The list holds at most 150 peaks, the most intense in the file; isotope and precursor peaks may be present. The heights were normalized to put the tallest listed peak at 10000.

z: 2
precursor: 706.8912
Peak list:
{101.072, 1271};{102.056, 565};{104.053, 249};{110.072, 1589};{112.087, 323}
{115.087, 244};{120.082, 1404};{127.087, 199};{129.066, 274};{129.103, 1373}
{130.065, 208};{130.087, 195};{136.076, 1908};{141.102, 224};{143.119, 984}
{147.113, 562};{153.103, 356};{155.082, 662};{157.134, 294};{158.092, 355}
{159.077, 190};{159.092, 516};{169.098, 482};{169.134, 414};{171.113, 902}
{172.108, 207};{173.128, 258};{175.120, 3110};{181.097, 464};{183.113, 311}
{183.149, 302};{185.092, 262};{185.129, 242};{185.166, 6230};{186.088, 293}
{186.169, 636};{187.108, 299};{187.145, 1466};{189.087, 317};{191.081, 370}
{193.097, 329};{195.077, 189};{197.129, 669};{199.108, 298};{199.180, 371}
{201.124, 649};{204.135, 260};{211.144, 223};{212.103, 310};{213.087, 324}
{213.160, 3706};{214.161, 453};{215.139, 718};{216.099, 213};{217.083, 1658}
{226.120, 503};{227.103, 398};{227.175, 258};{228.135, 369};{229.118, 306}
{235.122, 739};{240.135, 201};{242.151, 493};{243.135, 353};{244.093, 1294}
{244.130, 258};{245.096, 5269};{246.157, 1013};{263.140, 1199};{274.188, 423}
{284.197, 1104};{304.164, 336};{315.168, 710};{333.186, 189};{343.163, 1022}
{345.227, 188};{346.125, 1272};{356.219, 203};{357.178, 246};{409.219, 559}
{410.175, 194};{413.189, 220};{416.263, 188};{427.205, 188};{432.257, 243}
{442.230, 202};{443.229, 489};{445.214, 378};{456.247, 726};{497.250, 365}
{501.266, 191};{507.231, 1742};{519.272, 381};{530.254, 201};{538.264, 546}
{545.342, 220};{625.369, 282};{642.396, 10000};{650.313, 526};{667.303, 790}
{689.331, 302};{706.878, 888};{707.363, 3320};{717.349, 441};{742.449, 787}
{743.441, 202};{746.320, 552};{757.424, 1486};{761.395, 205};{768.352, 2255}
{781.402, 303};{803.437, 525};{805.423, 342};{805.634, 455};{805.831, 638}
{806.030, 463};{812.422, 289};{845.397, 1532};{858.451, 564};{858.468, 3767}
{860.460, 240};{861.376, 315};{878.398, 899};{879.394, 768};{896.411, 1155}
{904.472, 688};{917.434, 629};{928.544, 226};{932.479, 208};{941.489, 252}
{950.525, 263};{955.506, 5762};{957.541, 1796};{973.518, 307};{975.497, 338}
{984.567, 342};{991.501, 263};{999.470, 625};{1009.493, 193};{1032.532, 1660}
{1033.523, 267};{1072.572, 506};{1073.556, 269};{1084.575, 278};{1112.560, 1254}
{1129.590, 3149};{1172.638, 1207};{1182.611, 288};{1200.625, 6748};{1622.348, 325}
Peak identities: 175.12 y1, 246.16 y2, 345.23 y3, 432.26 y4, 545.34 y5, 642.40 y6, 757.42 y7, 858.47 y8, 957.54 y9, 1072.57 y10, 1129.59 y11, 1200.63 y12, 213.16 b2, 284.20 b3, 456.25 b5, 158.09 y1-NH3, 625.37 y6-NH3, 1112.56 y11-NH3, 1182.61 y12-H2O, 185.17 a2, 101.07 int(AG-CO), 129.07 int(AG), 143.12 int(VA-CO), 169.10 int(SV-H2O), 171.11 int(VA), 173.13 int(VT-CO), 183.11 int(VT-H2O), 183.15 int(PL-CO), 185.09 int(DP-CO), 187.11 int(SV), 189.09 int(TD-CO), 201.12 int(VT), 211.14 int(PL), 213.09 int(DP), 217.08 int(TD), 228.14 int(VAG), 244.09 int(AGD), 343.16 int(VAGD), 112.09 imm(R-NH3), 186.17 a2 isotope
Rank 1: IVAGDVTDPLSVAR, 99%
Modifications: none
Formula: C61H105N17O21
Precursor mass error: +0.5 ppm
Explained intensity: 45%
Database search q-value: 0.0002
Protein: NmrA-like family protein (SRIMR7_00705, A0ABY3YT51)
Protein positions: 46-59
Protein's organism: Streptomyces rimosus
Observed mass: 1411.768 Da

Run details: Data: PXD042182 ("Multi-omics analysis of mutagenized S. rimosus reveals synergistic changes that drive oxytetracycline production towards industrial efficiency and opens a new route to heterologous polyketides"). The specimen is from Streptomyces rimosus subsp. rimosus. Sample conditions: material: cells. Digestion: trypsin. For these measurements the instrument was Q Exactive HF. Processing: isotope clusters collapsed and converted to charge 1; other peaks left as measured.